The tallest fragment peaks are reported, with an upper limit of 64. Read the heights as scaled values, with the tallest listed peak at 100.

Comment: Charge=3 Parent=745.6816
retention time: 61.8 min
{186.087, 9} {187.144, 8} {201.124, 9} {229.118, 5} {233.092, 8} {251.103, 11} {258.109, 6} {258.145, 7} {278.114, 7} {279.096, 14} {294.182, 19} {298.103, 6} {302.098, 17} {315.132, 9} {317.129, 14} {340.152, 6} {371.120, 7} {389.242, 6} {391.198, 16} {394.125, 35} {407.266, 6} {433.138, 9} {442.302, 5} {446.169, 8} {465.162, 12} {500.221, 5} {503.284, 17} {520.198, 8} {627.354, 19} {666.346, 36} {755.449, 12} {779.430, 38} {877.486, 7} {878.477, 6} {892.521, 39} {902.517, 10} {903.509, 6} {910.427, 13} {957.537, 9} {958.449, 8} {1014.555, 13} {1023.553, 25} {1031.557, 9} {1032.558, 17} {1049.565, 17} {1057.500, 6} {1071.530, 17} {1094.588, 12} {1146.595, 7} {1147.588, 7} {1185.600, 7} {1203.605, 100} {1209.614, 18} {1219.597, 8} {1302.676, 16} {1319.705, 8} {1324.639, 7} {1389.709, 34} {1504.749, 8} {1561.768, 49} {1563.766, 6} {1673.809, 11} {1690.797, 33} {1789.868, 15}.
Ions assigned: 294.18 y2 +FK; 407.27 y3 +I; 627.35 y5 +GY; 755.45 y6 +K; 902.52 y7 +F; 1031.56 y8 +E; 1146.60 y9 +D; 1203.61 y10 +G; 1302.68 y11 +V; 1389.71 y12 +S; 1504.75 y13 +D; 1561.77 y14 +G; 1690.80 y15 +E; 1789.87 y16 +V; 317.13 b3 +MGQ; 446.17 b4 +E; 1185.60 y10-18; 302.10 int(EGD); 315.13 int(GQE)
Potential peptides: {"MGQEVEGDSVGDEFKGYIFK": 0.99}
Modifications: none; Chemical formula: C99H147N23O34S; Theoretical neutral mass: 2234.0201 Da; Precursor error: +1.3 ppm; Matched intensity: 42%; Backbone bonds with an ion: 15 of 19; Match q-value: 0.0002; Source protein: Small ribosomal subunit protein eS6 (RPS6A, A0A1D8PL99); Protein positions: 32-51; Precursor neutral mass: 2234.023 Da; Order not fixed by the main ion series: M1-Q3, G16-Y17, F19-K20
Probably mixed in: YDDAMIIYNIEK (2+), giving 279.10 b2; 389.24 y3; 394.13 b3; 465.16 b4; 503.28 y4; 666.35 y5; 779.43 y6; 892.52 y7; 1023.55 y8; 1094.59 y9; 1209.61 y10

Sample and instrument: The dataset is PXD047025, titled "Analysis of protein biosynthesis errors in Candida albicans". The sample is from Candida albicans. Sample conditions: strain: T0; genotype: wild type; material: cells; medium: YPD; time: exponential phase (OD 1.0-1.5). Peptides were produced with trypsin as the protease. Spectrometer: Q Exactive.